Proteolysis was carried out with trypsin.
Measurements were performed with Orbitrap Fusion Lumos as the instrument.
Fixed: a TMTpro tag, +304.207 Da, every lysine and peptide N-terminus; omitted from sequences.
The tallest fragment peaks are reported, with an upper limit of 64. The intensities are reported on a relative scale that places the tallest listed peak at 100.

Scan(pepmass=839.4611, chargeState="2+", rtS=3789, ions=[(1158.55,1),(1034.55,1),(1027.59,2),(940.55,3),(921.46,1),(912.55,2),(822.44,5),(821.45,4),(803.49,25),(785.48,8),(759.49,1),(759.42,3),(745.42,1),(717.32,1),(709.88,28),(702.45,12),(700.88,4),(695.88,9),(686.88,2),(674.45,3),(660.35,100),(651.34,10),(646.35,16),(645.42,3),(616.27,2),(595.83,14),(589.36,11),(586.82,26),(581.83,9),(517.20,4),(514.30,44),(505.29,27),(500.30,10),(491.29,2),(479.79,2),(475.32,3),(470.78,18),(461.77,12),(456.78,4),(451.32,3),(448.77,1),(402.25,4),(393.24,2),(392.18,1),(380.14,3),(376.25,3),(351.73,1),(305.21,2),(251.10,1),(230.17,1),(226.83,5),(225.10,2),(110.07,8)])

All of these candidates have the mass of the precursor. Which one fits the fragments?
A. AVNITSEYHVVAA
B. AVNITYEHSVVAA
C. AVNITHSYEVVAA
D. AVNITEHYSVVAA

AVNITHSYEVVAA, listed as C.

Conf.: 0.99
Annotation: 660.35 = b9^2, 514.30 = b7^2, 709.88 = b10^2, 505.29 = b7-H2O^2, 586.82 = b8-H2O^2, 803.49 = b5, 470.78 = b6^2, 595.83 = b8^2, 461.77 = b6-H2O^2, 702.45 = b4, 589.36 = b3, 110.07 = immonium H, 785.48 = b5-H2O, 517.20 = int(HSYE), 700.88 = b10-H2O^2, 475.32 = b2, 940.55 = b6, 674.45 = a4, 376.25 = b1, 380.14 = int(SYE), 759.42 = b11^2, 225.10 = int(HS), 305.21 = intact tag, 912.55 = a6, 1027.59 = b7, 392.18 = int(YEV), 251.10 = int(SY)